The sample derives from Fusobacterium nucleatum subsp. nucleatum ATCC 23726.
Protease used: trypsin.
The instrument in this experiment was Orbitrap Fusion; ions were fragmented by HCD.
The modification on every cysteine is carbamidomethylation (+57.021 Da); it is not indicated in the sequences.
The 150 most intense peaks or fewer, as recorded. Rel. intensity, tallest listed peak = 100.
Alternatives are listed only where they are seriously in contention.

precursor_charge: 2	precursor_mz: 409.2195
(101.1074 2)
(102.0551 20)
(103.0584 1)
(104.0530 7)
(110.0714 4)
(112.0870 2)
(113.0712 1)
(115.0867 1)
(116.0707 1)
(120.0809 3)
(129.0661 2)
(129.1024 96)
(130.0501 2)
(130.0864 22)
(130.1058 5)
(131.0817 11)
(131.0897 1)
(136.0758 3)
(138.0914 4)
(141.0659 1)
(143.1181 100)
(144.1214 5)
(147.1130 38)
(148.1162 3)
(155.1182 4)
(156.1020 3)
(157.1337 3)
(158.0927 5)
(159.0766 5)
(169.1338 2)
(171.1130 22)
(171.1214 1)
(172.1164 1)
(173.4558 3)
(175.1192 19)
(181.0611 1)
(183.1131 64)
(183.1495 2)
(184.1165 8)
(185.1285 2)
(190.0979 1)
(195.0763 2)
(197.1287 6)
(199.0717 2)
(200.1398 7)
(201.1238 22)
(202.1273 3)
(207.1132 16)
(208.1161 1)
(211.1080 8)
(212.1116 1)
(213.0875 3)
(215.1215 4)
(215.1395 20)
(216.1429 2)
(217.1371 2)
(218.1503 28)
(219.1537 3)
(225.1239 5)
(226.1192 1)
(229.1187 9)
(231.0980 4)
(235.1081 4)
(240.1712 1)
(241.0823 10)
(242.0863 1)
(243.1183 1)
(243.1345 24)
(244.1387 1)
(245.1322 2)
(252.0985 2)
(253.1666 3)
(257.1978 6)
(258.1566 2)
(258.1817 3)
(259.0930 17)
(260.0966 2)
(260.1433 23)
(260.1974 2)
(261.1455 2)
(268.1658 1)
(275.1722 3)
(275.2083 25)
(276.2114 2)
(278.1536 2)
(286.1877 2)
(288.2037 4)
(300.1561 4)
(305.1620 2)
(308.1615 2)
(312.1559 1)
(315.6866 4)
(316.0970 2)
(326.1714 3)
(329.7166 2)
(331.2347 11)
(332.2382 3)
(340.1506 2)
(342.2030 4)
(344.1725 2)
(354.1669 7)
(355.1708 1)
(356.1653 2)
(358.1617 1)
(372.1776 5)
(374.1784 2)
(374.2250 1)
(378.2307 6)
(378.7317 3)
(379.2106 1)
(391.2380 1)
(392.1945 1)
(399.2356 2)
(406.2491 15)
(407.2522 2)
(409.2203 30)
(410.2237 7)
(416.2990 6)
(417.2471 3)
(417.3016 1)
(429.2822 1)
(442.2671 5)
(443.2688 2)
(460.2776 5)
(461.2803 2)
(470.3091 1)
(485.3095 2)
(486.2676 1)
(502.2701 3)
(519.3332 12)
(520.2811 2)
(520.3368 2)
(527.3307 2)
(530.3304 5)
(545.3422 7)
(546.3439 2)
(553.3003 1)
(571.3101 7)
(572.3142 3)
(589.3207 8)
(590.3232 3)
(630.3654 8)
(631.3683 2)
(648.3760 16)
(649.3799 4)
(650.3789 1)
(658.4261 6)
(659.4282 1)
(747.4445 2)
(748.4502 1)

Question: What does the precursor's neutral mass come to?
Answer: Applying (m/z − 1.00728) × 2 yields 816.424 Da.

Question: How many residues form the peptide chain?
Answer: Residue count: 7.

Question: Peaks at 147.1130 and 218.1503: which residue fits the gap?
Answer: The gap amounts to 71.0373; the matching residue is alanine (A) at residue mass 71.0371.

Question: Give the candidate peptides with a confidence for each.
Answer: EVEELAK (0.98)

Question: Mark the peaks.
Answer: y1 (147.1130); y2 (218.1503); y3 (331.2347); y4 (460.2776); y5 (589.3207); b2 (229.1187); b3 (358.1617); y1-18 (129.1024); y1-17 (130.0864); y2-18 (200.1398); y4-18 (442.2671); y5-18 (571.3101); b2-18 (211.1080); b3-18 (340.1506); a1 (102.0551); a2 (201.1238); parent(2+) (409.2203); int. EEL-18 (354.1669); int. EEL (372.1776); K immonium (101.1074); a1 M+1 (103.0584); y1-18 M+1 (130.1058); y1-17 M+1 (131.0897); y1 M+1 (148.1162); a2 M+1 (202.1273); b2-18 M+1 (212.1116); y2 M+1 (219.1537); y3 M+1 (332.2382); int. EEL-18 M+1 (355.1708); y4-18 M+1 (443.2688); y4 M+1 (461.2803); y5-18 M+1 (572.3142); y5 M+1 (590.3232)

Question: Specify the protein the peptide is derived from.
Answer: Large ribosomal subunit protein uL10 (rplJ, Q8RHI4), residues 126 to 132.

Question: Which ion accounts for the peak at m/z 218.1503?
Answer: The m/z 218.1503 peak is y2, meaning the last 2 residues (AK), charge 1+.

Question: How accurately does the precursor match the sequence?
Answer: Referenced to the computed m/z of 409.2187, the error is +1.9 ppm.